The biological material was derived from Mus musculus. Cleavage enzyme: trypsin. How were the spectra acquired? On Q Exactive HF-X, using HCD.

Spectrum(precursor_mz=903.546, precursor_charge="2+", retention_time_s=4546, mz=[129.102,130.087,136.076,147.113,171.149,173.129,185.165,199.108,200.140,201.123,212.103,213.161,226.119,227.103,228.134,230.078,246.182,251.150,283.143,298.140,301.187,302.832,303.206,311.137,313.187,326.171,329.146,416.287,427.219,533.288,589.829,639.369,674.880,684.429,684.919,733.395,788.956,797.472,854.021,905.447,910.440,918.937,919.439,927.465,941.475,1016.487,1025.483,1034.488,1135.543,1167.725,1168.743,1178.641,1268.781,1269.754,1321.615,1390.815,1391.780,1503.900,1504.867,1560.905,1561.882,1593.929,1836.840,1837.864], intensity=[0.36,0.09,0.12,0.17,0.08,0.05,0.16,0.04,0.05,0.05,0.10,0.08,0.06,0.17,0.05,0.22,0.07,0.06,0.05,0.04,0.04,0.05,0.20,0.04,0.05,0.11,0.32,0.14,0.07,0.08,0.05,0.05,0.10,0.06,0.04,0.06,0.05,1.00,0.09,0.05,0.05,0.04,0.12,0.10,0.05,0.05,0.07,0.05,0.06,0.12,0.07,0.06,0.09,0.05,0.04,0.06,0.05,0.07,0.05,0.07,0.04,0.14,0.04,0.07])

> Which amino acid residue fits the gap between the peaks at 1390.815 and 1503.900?
The distance between the peaks is 113.085, which fits the residue mass of leucine or isoleucine (L/I), 113.084.

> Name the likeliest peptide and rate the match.
1. VLPEVTPNRLASIIGVK (near certain)

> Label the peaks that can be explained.
* 797.47 = y15 2+
* 129.10 = y1-H2O
* 303.21 = y3
* 147.11 = y1
* 227.10 = internal-PE
* 185.17 = a2
* 416.29 = y4
* 1593.93 = y15
* 1167.73 = y11
* 326.17 = internal-PEV
* 212.10 = internal-PN
* 854.02 = y16 2+
* 130.09 = y1-NH3
* 1268.78 = y12
* 213.16 = b2
* 246.18 = y2
* 1560.91 = b15
* 1503.90 = b14
* 427.22 = internal-PEVT
* 1390.82 = b13
* 684.43 = y13 2+
* 788.96 = y15-NH3 2+
* 201.12 = internal-VT
* 173.13 = internal-VT-CO
* 639.37 = b6
* 199.11 = internal-TP

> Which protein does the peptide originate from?
E3 ubiquitin-protein ligase MYCBP2 (Mycbp2, Q7TPH6), residues 4136 to 4152.

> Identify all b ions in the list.
b2, b6, b13, b14 and b15.